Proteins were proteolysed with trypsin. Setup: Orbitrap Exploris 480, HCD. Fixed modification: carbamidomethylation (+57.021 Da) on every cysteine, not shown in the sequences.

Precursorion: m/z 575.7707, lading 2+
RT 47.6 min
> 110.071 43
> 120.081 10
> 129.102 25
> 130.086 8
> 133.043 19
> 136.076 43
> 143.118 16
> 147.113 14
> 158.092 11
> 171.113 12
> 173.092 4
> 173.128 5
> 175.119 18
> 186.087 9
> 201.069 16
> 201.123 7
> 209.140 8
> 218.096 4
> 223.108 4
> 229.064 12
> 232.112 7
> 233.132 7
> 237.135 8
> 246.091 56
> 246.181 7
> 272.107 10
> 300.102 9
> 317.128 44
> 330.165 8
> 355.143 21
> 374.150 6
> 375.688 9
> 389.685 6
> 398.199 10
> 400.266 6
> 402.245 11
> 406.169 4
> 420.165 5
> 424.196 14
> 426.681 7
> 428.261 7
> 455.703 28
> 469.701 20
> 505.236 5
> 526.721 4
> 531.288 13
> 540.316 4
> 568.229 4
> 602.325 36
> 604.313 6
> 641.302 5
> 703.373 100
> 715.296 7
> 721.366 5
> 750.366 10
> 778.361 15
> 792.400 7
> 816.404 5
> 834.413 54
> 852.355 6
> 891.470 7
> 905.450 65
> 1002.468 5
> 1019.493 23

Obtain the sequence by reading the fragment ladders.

Precursor m/z 575.7707, charge 2+, neutral mass 1149.527 Da.

Series: y; read from: C-terminus; start: water plus a proton (19.018):
y1 175.119: +156.101 = R
y3 402.245: +227.126 = a mass that would fit A + R, or L/I + N, or Q + V
y4 531.288: +129.043 = E
y5 602.325: +71.037 = A
y6 703.373: +101.048 = T
y7 834.413: +131.040 = M
y8 905.450: +71.037 = A
y9 1019.493: +114.043 = N
Delta (MH+ - last y): 131.04 = M

b ions read from the N-terminal end; the starting point is a proton (1.007):
b2 246.091: +245.084 = a mass that would fit M + N
b3 317.128: +71.037 = A

Partial sequence: MNAMTAE<227.126>R.

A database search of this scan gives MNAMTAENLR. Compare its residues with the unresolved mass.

The gap of 227.126 is NL, calculated 227.127.
The whole peptide comes to 1149.527 Da, against 1149.527 measured.

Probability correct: 99%
Peak annotations: 175.119 [y1], 402.245 [y3], 531.288 [y4], 602.325 [y5], 703.373 [y6], 834.413 [y7], 905.450 [y8], 1019.493 [y9], 246.091 [b2], 317.128 [b3], 158.092 [y1-NH3], 816.404 [y7-H2O], 1002.468 [y9-NH3], 229.064 [b2-NH3], 300.102 [b3-NH3], 218.096 [a2], 173.092 [internal TA], 186.087 [internal NA]